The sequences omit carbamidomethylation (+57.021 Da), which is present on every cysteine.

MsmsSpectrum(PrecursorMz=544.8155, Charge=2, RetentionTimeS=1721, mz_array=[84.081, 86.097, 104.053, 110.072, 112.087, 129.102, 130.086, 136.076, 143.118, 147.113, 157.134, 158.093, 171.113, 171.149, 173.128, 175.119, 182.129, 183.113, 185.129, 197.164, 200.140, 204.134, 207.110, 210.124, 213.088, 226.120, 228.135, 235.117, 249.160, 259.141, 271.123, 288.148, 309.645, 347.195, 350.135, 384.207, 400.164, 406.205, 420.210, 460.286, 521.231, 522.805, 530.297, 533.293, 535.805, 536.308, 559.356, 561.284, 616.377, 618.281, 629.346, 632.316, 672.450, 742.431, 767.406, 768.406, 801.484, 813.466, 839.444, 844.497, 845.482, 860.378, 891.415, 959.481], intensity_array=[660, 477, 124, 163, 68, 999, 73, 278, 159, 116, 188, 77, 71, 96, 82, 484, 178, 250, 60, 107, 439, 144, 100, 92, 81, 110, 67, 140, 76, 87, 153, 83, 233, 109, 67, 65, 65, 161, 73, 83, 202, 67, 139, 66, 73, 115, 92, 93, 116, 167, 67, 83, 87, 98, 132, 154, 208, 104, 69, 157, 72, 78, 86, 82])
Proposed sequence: MRELVLATR
Posterior probability: 99%
Modified residues: none
Calculated monoisotopic mass: 1087.6172 Da
Precursor error: -0.7 ppm
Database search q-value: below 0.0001
Species: Frankia alni
Neutral mass: 1087.616 Da
Order taken from the database: M1-R2
Fragment ions:
175.119	y1
460.286	y4
559.356	y5
672.450	y6
801.484	y7
288.148	b2
629.346	b5
742.431	b6
813.466	b7
158.093	y1-17
259.141	y2-17
271.123	b2-17
400.164	b3-17
535.805	parent-18(2+)
536.308	parent-17(2+)
86.097	Imm-L/I
104.053	Imm-M
112.087	Imm-R-17

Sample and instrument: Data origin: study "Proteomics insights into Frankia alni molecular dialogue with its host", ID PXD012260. The sample was sourced from Frankia alni ACN14a. Sample details: strain: ACN14a. Cleavage enzyme: trypsin. Mass spectrometer used: Q Exactive.